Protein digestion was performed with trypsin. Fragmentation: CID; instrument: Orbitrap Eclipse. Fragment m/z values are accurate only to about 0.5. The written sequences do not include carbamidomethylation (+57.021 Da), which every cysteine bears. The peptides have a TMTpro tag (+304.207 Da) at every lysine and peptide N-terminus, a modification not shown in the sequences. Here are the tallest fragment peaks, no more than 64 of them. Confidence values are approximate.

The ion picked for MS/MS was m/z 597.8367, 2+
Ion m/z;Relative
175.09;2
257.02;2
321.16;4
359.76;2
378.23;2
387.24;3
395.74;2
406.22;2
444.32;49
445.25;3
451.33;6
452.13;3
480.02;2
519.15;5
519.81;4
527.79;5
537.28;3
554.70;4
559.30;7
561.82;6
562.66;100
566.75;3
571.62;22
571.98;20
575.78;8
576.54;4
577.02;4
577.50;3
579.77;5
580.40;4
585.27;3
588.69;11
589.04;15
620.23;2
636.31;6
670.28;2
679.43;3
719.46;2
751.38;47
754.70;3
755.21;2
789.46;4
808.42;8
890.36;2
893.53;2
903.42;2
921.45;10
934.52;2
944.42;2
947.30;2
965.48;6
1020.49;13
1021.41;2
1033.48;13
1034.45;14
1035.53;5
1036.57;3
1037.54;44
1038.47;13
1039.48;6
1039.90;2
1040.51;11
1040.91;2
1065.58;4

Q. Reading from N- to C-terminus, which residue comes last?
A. That is arginine (R).

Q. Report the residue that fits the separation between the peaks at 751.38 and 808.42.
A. The gap amounts to 57.04; the matching residue is glycine (G) at residue mass 57.02.

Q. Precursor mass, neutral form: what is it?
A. The calculation (m/z − 1.00728) × 2 returns 1193.659 Da.

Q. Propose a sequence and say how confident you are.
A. TTEDGLVR
Certainty: 0.99

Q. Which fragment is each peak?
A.
mz,ion
175.09,y1
378.23,a1
387.24,y3
406.22,b1
444.32,y4
445.25,y4 isotope
559.30,y5
589.04,precursor-18^2
636.31,b3
751.38,b4
789.46,y7
808.42,b5
903.42,b6-18
921.45,b6
1020.49,b7
1021.41,b7 isotope

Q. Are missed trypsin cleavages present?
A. Zero missed sites.

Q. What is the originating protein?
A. Ferritin-like domain-containing protein (KY5_6707c, A0A291QJV9), residues 169 to 176.